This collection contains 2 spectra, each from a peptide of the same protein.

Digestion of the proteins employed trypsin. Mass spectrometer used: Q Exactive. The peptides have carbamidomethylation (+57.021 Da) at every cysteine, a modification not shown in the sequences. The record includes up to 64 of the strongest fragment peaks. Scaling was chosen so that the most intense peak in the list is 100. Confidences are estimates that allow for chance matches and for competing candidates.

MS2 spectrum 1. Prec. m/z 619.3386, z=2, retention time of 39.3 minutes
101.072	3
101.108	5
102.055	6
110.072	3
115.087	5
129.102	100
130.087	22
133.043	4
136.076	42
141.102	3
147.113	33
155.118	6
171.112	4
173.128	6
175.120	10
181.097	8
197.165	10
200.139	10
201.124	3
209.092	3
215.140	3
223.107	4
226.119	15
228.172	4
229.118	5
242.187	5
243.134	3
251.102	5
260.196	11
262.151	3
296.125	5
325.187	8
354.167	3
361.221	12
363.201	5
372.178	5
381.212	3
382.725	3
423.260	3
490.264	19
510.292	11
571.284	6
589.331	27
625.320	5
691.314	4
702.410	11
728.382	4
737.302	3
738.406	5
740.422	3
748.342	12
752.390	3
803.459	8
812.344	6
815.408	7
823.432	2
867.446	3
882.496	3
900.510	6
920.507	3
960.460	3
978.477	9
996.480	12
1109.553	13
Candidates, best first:
#1 KLEELDSYIK 0.99
Fragment ions:
mz,ion
129.10,y1-H2O
136.08,immonium Y
147.11,y1
130.09,y1-NH3
996.48,y8
510.29,y4
260.20,y2
978.48,b8
815.41,b7
102.06,immonium E
242.19,b2
101.11,a1
625.32,y5
372.18,LEE internal
738.41,y6
728.38,b6
867.45,y7
354.17,LEE-H2O internal
423.26,y3
960.46,b8-H2O

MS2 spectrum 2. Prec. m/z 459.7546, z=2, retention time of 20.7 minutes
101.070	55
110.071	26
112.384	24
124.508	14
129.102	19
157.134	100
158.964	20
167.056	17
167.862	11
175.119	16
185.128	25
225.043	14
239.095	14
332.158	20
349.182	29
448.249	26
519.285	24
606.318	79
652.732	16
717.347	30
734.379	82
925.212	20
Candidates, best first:
#1 ALQSAVSSR 0.99
Fragment ions:
mz,ion
157.13,a2
734.38,y7
606.32,y6
101.07,immonium Q
717.35,y7-NH3
349.18,y3
448.25,y4
185.13,b2
519.29,y5
332.16,y3-NH3
175.12,y1

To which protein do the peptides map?
Zinc ABC transporter periplasmic zinc-binding protein (troA, S6A9A4, Treponema pedis).

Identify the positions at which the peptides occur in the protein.
KLEELDSYIK (178-187), ALQSAVSSR (263-271).

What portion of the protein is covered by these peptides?
The sequence coverage is 19 of 313 residues, equal to 6%.